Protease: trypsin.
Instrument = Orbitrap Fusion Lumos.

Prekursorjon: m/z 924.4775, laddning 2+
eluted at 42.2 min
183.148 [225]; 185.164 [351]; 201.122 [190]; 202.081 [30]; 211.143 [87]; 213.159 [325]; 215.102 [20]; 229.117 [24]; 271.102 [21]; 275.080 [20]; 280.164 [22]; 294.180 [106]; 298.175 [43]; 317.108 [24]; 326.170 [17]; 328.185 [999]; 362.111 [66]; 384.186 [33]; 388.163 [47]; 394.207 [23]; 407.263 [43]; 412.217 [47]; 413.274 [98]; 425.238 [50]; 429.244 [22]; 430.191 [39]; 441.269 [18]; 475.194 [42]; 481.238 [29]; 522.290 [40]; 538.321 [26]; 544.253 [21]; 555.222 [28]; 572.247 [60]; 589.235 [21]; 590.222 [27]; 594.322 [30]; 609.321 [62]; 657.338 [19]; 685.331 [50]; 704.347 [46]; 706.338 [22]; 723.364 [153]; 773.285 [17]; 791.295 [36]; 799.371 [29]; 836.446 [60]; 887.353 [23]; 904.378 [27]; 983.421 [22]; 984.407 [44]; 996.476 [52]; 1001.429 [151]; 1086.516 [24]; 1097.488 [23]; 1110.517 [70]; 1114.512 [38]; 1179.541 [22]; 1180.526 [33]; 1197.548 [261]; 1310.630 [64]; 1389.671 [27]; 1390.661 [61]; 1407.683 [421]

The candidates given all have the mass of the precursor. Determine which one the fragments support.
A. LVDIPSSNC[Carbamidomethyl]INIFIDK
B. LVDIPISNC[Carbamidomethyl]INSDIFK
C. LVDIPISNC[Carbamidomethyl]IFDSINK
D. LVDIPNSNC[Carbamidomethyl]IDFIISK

(B)

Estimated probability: 99%
Matched peaks: {"183.148": "int(IP-CO)", "185.164": "a2", "201.122": "int(IS)", "202.081": "int(SN)", "211.143": "int(IP)", "213.159": "b2", "215.102": "int(VD)", "229.117": "int(DI)", "275.080": "int(NC[Carbamidomethyl])", "280.164": "int(PIS-H2O)", "294.180": "y2", "298.175": "int(PIS)", "317.108": "int(NSD)", "326.170": "int(DIP)", "328.185": "b3", "362.111": "int(SNC[Carbamidomethyl])", "388.163": "int(NC[Carbamidomethyl]I)", "407.263": "y3", "412.217": "int(PISN)", "413.274": "a4", "425.238": "int(VDIP)", "430.191": "int(INSD)", "441.269": "b4", "475.194": "int(ISNC[Carbamidomethyl])", "522.290": "y4", "538.321": "b5", "572.247": "int(PISNC[Carbamidomethyl])", "609.321": "y5", "685.331": "int(PISNC[Carbamidomethyl]I)", "704.347": "y12^2", "706.338": "y6-NH3", "723.364": "y6", "836.446": "y7", "996.476": "y8", "1110.517": "y9", "1179.541": "y10-H2O", "1180.526": "y10-NH3", "1197.548": "y10", "1310.630": "y11", "1389.671": "y12-H2O", "1390.661": "y12-NH3", "1407.683": "y12"}